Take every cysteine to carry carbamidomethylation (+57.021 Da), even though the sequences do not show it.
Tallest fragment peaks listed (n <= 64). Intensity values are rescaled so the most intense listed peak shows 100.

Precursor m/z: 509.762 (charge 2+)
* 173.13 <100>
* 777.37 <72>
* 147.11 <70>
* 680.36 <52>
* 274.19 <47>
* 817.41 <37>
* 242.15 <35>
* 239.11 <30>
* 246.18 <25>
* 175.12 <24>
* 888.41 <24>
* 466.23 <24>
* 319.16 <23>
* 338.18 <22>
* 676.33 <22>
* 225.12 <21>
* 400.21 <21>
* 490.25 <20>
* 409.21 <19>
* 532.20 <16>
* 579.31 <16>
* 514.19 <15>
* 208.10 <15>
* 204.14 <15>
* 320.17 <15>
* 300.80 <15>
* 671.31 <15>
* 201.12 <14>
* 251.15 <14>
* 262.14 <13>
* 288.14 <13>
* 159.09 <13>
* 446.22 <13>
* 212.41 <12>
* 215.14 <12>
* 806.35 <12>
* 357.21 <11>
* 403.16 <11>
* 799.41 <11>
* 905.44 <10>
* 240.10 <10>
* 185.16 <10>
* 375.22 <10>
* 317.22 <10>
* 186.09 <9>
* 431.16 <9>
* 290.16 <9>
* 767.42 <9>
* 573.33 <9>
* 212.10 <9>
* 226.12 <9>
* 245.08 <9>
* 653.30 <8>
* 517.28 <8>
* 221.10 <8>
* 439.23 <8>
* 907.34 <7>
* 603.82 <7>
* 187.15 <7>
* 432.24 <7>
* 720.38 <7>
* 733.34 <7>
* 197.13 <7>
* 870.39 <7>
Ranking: {"LQTWDEVK": "99%"}
Modified residues: none
Formula: C46H71N11O15
Matched intensity: 32%
Taxon: Rattus norvegicus
Observed mass: 1017.509 Da
Stretches of unproven order: none
Peak identities: y1 147.11 | immonium W 159.09 | b2-NH3 225.12 | b2 242.15 | y2 246.18 | y3-H2O 357.21 | y3 375.22 | int(TWD) 403.16 | int(WDE) 431.16 | y4 490.25 | int(TWDE) 532.20 | y5 676.33 | y6 777.37 | y7-NH3 888.41 | y7 905.44
Likely co-fragmented peptide: SIHTLFGDK, 2+, precursor 509.27. Ions: b2 201.12 | y2 262.14 | y3 319.16 | b3 338.18 | b4 439.23 | y4 466.23 | y5 579.31 | y6 680.36 | y7 817.41

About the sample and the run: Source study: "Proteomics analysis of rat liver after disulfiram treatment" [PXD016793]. The sample comes from Rattus norvegicus. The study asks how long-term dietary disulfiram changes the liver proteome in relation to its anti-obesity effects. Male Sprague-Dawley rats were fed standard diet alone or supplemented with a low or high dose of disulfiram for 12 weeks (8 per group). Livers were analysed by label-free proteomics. Sample conditions: strain: Sprague-Dawley; material: liver; treatment: none (standard diet alone); dose: 0 mg/kg body weight; medium: standard diet; time: 12 weeks. Proteolysis: trypsin. The instrument was Q Exactive, and the fragmentation method was HCD.